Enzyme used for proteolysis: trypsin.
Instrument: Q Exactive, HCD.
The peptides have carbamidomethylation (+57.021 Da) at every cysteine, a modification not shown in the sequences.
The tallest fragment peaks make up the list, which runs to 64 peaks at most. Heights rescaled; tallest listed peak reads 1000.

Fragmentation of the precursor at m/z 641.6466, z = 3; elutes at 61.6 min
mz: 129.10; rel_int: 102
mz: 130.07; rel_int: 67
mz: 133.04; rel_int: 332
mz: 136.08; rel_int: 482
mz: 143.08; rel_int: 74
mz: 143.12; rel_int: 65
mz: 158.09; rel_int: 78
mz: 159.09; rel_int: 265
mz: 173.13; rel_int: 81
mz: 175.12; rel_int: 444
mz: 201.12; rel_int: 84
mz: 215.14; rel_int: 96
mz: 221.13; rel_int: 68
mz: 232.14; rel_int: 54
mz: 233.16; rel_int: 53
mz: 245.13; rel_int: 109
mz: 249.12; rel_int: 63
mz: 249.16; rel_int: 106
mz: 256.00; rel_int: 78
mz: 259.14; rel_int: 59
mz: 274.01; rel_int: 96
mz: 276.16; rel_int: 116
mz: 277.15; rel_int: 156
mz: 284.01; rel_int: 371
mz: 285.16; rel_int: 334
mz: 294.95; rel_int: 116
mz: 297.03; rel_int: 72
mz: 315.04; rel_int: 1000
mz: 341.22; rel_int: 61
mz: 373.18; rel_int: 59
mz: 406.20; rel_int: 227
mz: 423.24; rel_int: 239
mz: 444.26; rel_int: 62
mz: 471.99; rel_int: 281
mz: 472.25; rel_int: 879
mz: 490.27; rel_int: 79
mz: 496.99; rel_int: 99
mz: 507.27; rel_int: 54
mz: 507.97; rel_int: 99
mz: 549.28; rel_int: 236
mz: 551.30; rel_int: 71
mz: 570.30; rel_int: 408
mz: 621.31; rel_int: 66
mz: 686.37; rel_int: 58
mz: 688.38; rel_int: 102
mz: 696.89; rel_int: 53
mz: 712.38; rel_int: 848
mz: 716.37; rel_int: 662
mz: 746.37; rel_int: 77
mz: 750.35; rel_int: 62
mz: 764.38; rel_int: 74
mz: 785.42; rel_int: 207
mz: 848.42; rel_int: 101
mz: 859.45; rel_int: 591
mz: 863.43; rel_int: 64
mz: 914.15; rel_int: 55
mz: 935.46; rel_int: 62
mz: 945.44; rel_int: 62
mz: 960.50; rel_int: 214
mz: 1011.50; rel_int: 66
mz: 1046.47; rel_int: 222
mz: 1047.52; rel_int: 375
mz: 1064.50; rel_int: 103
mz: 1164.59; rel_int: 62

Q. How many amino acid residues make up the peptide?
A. Residues: 16.

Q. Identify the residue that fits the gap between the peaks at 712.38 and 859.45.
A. The separation is 147.07, consistent with phenylalanine (F) at residue mass 147.07.

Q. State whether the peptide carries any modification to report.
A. Yes, namely deamidation on N1.

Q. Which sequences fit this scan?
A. N(deam)RTVPFCSTFAAFFTR [almost certain, 98%]

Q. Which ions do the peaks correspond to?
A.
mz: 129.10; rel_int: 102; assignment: none
mz: 130.07; rel_int: 67; assignment: none
mz: 133.04; rel_int: 332; assignment: C(cam) immonium
mz: 136.08; rel_int: 482; assignment: none
mz: 143.08; rel_int: 74; assignment: internal AA
mz: 143.12; rel_int: 65; assignment: none
mz: 158.09; rel_int: 78; assignment: y1-17
mz: 159.09; rel_int: 265; assignment: none
mz: 173.13; rel_int: 81; assignment: internal TV-28
mz: 175.12; rel_int: 444; assignment: y1
mz: 201.12; rel_int: 84; assignment: internal TV
mz: 215.14; rel_int: 96; assignment: none
mz: 221.13; rel_int: 68; assignment: internal TF-28
mz: 232.14; rel_int: 54; assignment: none
mz: 233.16; rel_int: 53; assignment: none
mz: 245.13; rel_int: 109; assignment: internal PF
mz: 249.12; rel_int: 63; assignment: internal TF
mz: 249.16; rel_int: 106; assignment: none
mz: 256.00; rel_int: 78; assignment: none
mz: 259.14; rel_int: 59; assignment: y2-17
mz: 274.01; rel_int: 96; assignment: none
mz: 276.16; rel_int: 116; assignment: none
mz: 277.15; rel_int: 156; assignment: none
mz: 284.01; rel_int: 371; assignment: none
mz: 285.16; rel_int: 334; assignment: b5(2+)
mz: 294.95; rel_int: 116; assignment: none
mz: 297.03; rel_int: 72; assignment: none
mz: 315.04; rel_int: 1000; assignment: none
mz: 341.22; rel_int: 61; assignment: none
mz: 373.18; rel_int: 59; assignment: b3
mz: 406.20; rel_int: 227; assignment: none
mz: 423.24; rel_int: 239; assignment: y3
mz: 444.26; rel_int: 62; assignment: a4
mz: 471.99; rel_int: 281; assignment: none
mz: 472.25; rel_int: 879; assignment: b4
mz: 490.27; rel_int: 79; assignment: none
mz: 496.99; rel_int: 99; assignment: none
mz: 507.27; rel_int: 54; assignment: none
mz: 507.97; rel_int: 99; assignment: none
mz: 549.28; rel_int: 236; assignment: none
mz: 551.30; rel_int: 71; assignment: b5-18
mz: 570.30; rel_int: 408; assignment: y4
mz: 621.31; rel_int: 66; assignment: none
mz: 686.37; rel_int: 58; assignment: none
mz: 688.38; rel_int: 102; assignment: a6
mz: 696.89; rel_int: 53; assignment: none
mz: 712.38; rel_int: 848; assignment: y6
mz: 716.37; rel_int: 662; assignment: b6
mz: 746.37; rel_int: 77; assignment: none
mz: 750.35; rel_int: 62; assignment: none
mz: 764.38; rel_int: 74; assignment: none
mz: 785.42; rel_int: 207; assignment: none
mz: 848.42; rel_int: 101; assignment: none
mz: 859.45; rel_int: 591; assignment: y7
mz: 863.43; rel_int: 64; assignment: none
mz: 914.15; rel_int: 55; assignment: none
mz: 935.46; rel_int: 62; assignment: none
mz: 945.44; rel_int: 62; assignment: none
mz: 960.50; rel_int: 214; assignment: y8
mz: 1011.50; rel_int: 66; assignment: none
mz: 1046.47; rel_int: 222; assignment: b9-18
mz: 1047.52; rel_int: 375; assignment: y9
mz: 1064.50; rel_int: 103; assignment: none
mz: 1164.59; rel_int: 62; assignment: none

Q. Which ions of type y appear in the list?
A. y1, y3, y4, y6, y7, y8 and y9.

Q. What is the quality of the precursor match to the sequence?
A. Calculated m/z 641.6454 implies an error of +1.8 ppm.